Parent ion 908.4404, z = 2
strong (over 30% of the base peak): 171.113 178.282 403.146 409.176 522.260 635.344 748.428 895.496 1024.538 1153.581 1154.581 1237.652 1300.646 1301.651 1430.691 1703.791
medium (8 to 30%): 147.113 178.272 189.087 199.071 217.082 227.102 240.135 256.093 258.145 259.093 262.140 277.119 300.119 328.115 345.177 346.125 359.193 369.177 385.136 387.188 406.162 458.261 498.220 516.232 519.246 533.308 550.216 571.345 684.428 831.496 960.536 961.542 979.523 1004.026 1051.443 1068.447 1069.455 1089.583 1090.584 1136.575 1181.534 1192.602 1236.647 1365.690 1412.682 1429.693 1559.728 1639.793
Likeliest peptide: IGSEEFEEFLLLM[+15.9949]DK
Confidence: very high
Other candidates: none
PTMs: oxidation on M13; Formula: C82H126N16O28S; Theoretical neutral mass: 1814.8648 Da; Bonds covered: 13 of 14; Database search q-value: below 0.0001; Observed mass: 1814.866 Da
Identified fragments:
522.26  y4
409.18  y3
635.34  y5
1154.58  y9 isotope
1153.58  y9
748.43  y6
1430.69  y11 isotope
895.50  y7
1024.54  y8
1300.65  y10
403.15  internal GSEE
171.11  b2
1429.69  y11
1090.58  y9-CH4SO isotope
1089.58  y9-CH4SO
262.14  y2
217.08  internal SE
458.26  y4-CH4SO
1236.65  y10-CH4SO
277.12  internal EF
258.15  b3
369.18  b4-H2O
406.16  internal EEF
498.22  b5-H2O
345.18  y3-CH4SO
259.09  internal EE
1365.69  y11-CH4SO
831.50  y7-CH4SO
346.13  internal SEE
571.35  y5-CH4SO
147.11  y1
387.19  b4
960.54  y8-CH4SO
240.14  b3-H2O
328.12  internal SEE-H2O
516.23  b5
199.07  internal SE-H2O
1069.46  b9 isotope
359.19  a4
1181.53  b10
684.43  y6-CH4SO
189.09  internal SE-CO
1068.45  b9
519.25  internal EEFL

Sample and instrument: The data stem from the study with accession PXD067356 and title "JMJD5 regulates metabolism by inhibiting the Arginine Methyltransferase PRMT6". Species in the dataset: Homo sapiens and Mus musculus. The study asks how the dioxygenase JMJD5 acts on its targets and identifies arginine hydroxylation of ISY1, which then inhibits PRMT6. These runs analyse ISY1 in the presence of wild-type or catalytically dead JMJD5, in triplicate, presumably to detect the JMJD5-dependent hydroxylation. Sample conditions: genotype: JMJD5 wild type. The digest was prepared with trypsin. Acquisition details: instrument Orbitrap Fusion Lumos, fragmentation HCD.